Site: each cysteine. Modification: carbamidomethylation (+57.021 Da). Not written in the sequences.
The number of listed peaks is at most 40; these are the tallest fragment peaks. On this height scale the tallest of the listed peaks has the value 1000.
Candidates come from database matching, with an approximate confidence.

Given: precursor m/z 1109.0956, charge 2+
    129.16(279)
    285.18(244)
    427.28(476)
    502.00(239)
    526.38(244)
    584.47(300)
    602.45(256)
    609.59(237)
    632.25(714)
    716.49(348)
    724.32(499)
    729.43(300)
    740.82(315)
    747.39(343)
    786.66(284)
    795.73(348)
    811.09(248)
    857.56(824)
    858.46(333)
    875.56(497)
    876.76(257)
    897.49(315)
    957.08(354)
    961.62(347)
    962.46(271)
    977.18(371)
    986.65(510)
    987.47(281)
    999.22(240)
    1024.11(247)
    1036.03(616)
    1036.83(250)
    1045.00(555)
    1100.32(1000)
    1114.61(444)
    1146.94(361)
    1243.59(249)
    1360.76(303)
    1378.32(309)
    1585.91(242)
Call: KGQIVTCEVVEVKDSGLEVK
Reliability: 0.99
Formula: C95H165N25O33S
Calculated monoisotopic mass: 2216.1722 Da
Share of listed intensity explained: 46%
Cleavages seen: 10 of 19
Protein: 30S ribosomal protein S1 (rpsA, A0A1S1P200)
Position in protein: 459-478
Species: Methylorubrum extorquens
Measured neutral mass: 2216.177 Da
Interpreted peaks:
mz,ion
129.16,y1-H2O
427.28,b4
526.38,b5
632.25,y6
729.43,y7-H2O
747.39,y7
795.73,y14^2+
875.56,y8
986.65,b18^2+
1036.03,b19^2+ or y19-H2O^2+
1045.00,y19^2+
1100.32,parent-H2O^2+
1114.61,b10
1243.59,b11
1585.91,b14

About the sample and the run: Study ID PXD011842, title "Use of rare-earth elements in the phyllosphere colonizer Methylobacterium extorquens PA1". Organism: Methylorubrum extorquens PA1. Sample details: strain: PA1; material: bacterial cells. Enzyme: trypsin. Instrument: Orbitrap Fusion (fragmentation by HCD). MS2 resolution: low (0.5 m/z tolerance).